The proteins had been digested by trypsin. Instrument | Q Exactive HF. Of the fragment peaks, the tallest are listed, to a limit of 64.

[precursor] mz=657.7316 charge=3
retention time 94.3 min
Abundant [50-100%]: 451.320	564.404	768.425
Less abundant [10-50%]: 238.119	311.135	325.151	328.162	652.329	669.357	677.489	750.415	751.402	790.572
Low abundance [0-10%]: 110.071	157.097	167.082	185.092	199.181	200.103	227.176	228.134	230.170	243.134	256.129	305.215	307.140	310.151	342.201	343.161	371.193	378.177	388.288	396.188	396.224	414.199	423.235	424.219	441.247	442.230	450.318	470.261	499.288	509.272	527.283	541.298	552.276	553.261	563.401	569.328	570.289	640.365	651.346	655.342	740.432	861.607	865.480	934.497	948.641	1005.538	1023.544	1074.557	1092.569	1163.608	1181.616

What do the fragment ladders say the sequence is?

Taking the precursor at m/z 657.7316 with its charge of 3+, we get a neutral mass of 1970.173 Da.

The y-ion series, read from the C-terminus, with a start of 19.018 (water plus a proton):
y1 451.320: +432.302 = K(+304.21)
y2 564.404: +113.084 = L/I
y3 677.489: +113.085 = L/I
y4 790.572: +113.083 = L/I
y5 861.607: +71.035 = A
y6 948.641: +87.034 = S
The last y ion falls 1022.54 short of MH+, which corresponds to an unassigned stretch

b ladder, starting at 1.007 for a proton, read from the N-terminus:
b2 200.103: +199.096 = a gap that fits A + Q (order open)
b3 328.162: +128.059 = Q
b4 441.247: +113.085 = L/I
b5 570.289: +129.042 = E
b6 669.357: +99.068 = V
b7 768.425: +99.068 = V
b8 865.480: +97.055 = P
b10 1023.544: +158.064 = a gap that fits A + S, or G + T (order open)
b12 1181.616: +158.072 = a gap that fits A + S, or G + T (order open)

These steps get as far as (199.096 Da)QLEVVP(158.064 Da)SALLLK(+304.21), leaving the gaps open. L = Leu or Ile.

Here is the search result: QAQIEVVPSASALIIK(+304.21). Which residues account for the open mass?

The gap of 199.096 is QA, calculated 199.096.
The gap of 158.064 is SA, calculated 158.069.
Total: 1970.174 Da calculated, 1970.173 Da from the precursor.

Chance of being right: 0.99
Fragment matches:
451.320 → y1+
564.404 → y2+
677.489 → y3+
790.572 → y4+
861.607 → y5+
948.641 → y6+
200.103 → b2+
328.162 → b3+
441.247 → b4+
570.289 → b5+
669.357 → b6+
768.425 → b7+
865.480 → b8+
1023.544 → b10+
1181.616 → b12+
310.151 → b3-H2O+
311.135 → b3-NH3+
423.235 → b4-H2O+
424.219 → b4-NH3+
552.276 → b5-H2O+
553.261 → b5-NH3+
651.346 → b6-H2O+
652.329 → b6-NH3+
750.415 → b7-H2O+
751.402 → b7-NH3+
934.497 → b9-H2O+
1005.538 → b10-H2O+
1092.569 → b11-H2O+
1163.608 → b12-H2O+
740.432 → a7+
157.097 → int PS-CO
167.082 → int PS-H2O
185.092 → int PS
199.181 → int LI-CO
227.176 → int LI
238.119 → int PSA-H2O
243.134 → int IE
256.129 → int PSA
342.201 → int IEV
343.161 → int PSAS
371.193 → int QIE
414.199 → int PSASA
442.230 → int AQIE
470.261 → int QIEV
527.283 → int PSASAL
305.215 → tag ion